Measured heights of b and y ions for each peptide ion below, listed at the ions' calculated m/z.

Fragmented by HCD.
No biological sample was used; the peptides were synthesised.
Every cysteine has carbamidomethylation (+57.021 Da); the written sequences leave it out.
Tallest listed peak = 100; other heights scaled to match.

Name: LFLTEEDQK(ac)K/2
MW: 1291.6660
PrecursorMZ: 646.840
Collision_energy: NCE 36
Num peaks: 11
147.113 12 y1+
261.160 100 b2+
317.218 61 y2+
374.244 4 b3+
445.277 20 y3+
560.304 31 y4+
689.346 34 y5+
818.389 34 y6+
919.437 78 y7+
1032.521 53 y8+
1179.589 11 y9+

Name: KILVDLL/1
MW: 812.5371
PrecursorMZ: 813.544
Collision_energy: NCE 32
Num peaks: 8
242.186 34 b2+
245.186 16 y2+
355.270 74 b3+
360.213 13 y3+
454.339 84 b4+
569.366 100 b5+
572.365 16 y5+
682.450 99 b6+

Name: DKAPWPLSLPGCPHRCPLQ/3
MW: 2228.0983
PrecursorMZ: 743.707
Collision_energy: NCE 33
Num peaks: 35
147.076 65 y1+
244.129 58 b2+
260.160 16 y2+
315.166 77 b3+
348.179 2 b6++
357.213 13 y3+
405.706 5 y6++
412.219 5 b4+
448.237 1 b8++
454.232 18 y7++
517.244 11 y4+
534.247 4 y8++
553.306 2 b10++
562.758 3 y9++
598.298 16 b5+
611.284 72 y10++
667.826 11 y11++
673.345 20 y5+
711.342 19 y12++
767.885 8 y13++
810.404 8 y6+
816.411 100 y14++
895.467 4 b8+
907.457 44 y7+
909.451 18 y15++
957.977 18 y16++
985.480 2 b17++
993.495 4 y17++
1008.551 4 b9+
1042.022 2 b18++
1067.487 3 y8+
1124.509 9 y9+
1221.562 75 y10+
1334.646 3 y11+
1421.678 5 y12+

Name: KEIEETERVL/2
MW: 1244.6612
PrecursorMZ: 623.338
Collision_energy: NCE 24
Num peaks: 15
258.145 13 b2+
371.229 26 b3+
387.271 10 y3+
494.769 5 y8++
500.271 14 b4+
508.256 29 b8++
516.314 5 y4+
557.791 69 b9++
617.362 32 y5+
629.314 11 b5+
746.404 32 y6+
859.404 5 b7+
875.447 62 y7+
988.531 100 y8+
1117.573 98 y9+

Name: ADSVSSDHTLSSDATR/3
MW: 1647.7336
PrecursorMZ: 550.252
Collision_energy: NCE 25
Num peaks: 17
187.071 15 b2+
274.103 8 b3+
347.204 3 y3+
373.172 2 b4+
462.231 2 y4+
494.246 4 y9++
549.263 4 y5+
550.746 2 b11++
551.760 2 y10++
595.276 10 y11++
636.295 10 y6+
638.792 100 y12++
688.326 19 y13++
731.842 59 y14++
749.379 4 y7+
789.356 14 y15++
850.427 3 y8+

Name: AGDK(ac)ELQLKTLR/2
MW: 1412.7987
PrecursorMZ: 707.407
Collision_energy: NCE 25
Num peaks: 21
175.119 21 y1+
244.093 2 b3+
288.203 14 y2+
389.251 58 y3+
414.198 16 b4+
436.290 2 y7++
517.346 39 y4+
543.241 30 b5+
585.864 100 y9++
630.430 40 y5+
643.377 50 y10++
656.325 21 b6+
671.888 35 y11++
758.488 48 y6+
784.384 19 b7+
871.572 61 y7+
897.468 25 b8+
1000.615 45 y8+
1025.563 12 b9+
1126.610 8 b10+
1239.694 10 b11+

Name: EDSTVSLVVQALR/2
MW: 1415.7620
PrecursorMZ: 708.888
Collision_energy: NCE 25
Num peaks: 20
175.119 7 y1+
245.077 7 b2+
288.203 5 y2+
332.109 4 b3+
359.240 9 y3+
433.157 6 b4+
487.299 16 y4+
532.225 10 b5+
586.367 34 y5+
619.257 2 b6+
685.436 40 y6+
732.341 3 b7+
798.520 22 y7+
831.409 3 b8+
885.552 100 y8+
930.478 2 b9+
984.620 21 y9+
1085.668 7 y10+
1129.573 2 b11+
1172.700 6 y11+

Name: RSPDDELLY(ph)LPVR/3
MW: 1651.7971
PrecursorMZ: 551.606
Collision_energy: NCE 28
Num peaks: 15
175.119 4 y1+
350.648 2 b6++
371.240 26 y3+
420.723 25 y6++
456.220 3 b4+
477.265 4 y7++
484.324 25 y4+
571.247 24 b5+
700.290 87 b6+
727.354 100 y5+
813.374 67 b7+
840.438 63 y6+
926.458 13 b8+
953.522 12 y7+
1169.487 3 b9+

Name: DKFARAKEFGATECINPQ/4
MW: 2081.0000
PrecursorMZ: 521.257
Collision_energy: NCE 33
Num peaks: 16
147.076 37 y1+
244.129 100 y2+
358.172 3 y3+
391.198 2 b3+
441.567 2 b12+++
473.759 1 b8++
484.581 6 b13+++
537.924 5 b14+++
547.293 2 b9++
575.804 2 b10++
611.322 7 b11++
618.336 2 b5+
661.846 6 b12++
726.367 15 b13++
806.383 18 b14++
862.925 3 b15++